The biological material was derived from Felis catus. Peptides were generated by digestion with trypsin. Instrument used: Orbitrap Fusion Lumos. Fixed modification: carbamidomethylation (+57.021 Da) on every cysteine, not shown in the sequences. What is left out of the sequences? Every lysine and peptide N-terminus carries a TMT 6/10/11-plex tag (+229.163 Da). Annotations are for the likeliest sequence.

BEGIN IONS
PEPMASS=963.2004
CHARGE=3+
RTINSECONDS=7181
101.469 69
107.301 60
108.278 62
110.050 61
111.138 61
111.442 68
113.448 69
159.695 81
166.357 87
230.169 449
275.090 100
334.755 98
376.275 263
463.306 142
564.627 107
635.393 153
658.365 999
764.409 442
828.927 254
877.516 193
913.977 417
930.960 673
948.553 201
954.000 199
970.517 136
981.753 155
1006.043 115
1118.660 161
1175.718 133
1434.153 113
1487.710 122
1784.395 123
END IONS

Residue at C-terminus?
Lysine, K.

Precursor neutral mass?
A neutral mass of 2886.579 Da follows from (m/z − 1.00728) × 3.

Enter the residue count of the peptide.
Its length is 21 residues.

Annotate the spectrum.
230.169: tag ion
376.275: y1+
463.306: y2+
635.393: y4+
658.365: b8++
764.409: b10++
828.927: b11++
877.516: y6+
913.977: b13++
948.553: y7+
970.517: b14++
1006.043: b15++
1118.660: y9+

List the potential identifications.
  AVKEEGQDPDELGIALEATSK (near certain, 99%)